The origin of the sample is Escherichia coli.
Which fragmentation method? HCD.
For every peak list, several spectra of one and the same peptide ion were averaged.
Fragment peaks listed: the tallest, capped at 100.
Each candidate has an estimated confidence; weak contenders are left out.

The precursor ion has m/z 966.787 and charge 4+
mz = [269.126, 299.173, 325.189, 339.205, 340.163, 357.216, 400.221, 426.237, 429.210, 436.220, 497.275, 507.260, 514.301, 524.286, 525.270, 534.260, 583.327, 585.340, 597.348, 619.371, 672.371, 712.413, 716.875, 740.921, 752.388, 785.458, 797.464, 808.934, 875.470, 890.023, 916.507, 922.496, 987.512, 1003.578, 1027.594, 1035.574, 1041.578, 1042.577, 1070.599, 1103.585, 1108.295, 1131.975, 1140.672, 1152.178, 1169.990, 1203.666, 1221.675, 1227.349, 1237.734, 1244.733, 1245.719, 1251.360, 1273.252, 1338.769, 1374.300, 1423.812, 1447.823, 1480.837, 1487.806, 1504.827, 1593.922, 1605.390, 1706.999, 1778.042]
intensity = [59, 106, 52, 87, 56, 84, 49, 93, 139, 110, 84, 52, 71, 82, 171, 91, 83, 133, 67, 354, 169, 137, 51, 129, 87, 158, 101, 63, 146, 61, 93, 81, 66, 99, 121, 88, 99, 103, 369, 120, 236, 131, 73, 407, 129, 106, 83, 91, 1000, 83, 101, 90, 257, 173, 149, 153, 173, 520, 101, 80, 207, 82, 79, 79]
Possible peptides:
  IAATNAISDIFAMGGKPIMAIAILGWPINKLSPEIAR (99%)
Modifications: none | Share of listed intensity explained: 75% | Bond coverage: 25 of 36 | From protein: Selenide, water dikinase (selD, P16456) | Residues: 83-119 | Organism: Escherichia coli | Residues whose order the peaks leave open: I1-A2, D9-I10, G15-K16, P17-A20, N29-K30, P33-R37
Peak identities: internal NAI at 299.173 | internal PIN at 325.189 | b4-H2O at 339.205 | b4 at 357.216 | internal TNAI at 400.221 | y9^2 at 514.301 | b6-H2O at 524.286 | b6-NH3 at 525.270 | y5 at 585.340 | internal PIMAIA at 597.348 | y11^2 at 619.371 | y6 at 672.371 | y12^2 at 712.413 | y13^2 at 740.921 | y7 at 785.458 | y14^2 at 797.464 | b20^2 at 987.512 | y9 at 1027.594 | y29^3 at 1041.578 | y30^3 at 1070.599 | y31^3 at 1108.295 | y32^3 at 1131.975 | y10 at 1140.672 | y21^2 at 1152.178 | y33^3 at 1169.990 | y34^3 at 1203.666 | y35^3 at 1227.349 | y11 at 1237.734 | y23^2 at 1244.733 | y24^2 at 1273.252 | y25^2 at 1338.769 | y26^2 at 1374.300 | y12 at 1423.812 | y27^2 at 1447.823 | y13 at 1480.837 | y14 at 1593.922 | y30^2 at 1605.390 | y15 at 1706.999 | y16 at 1778.042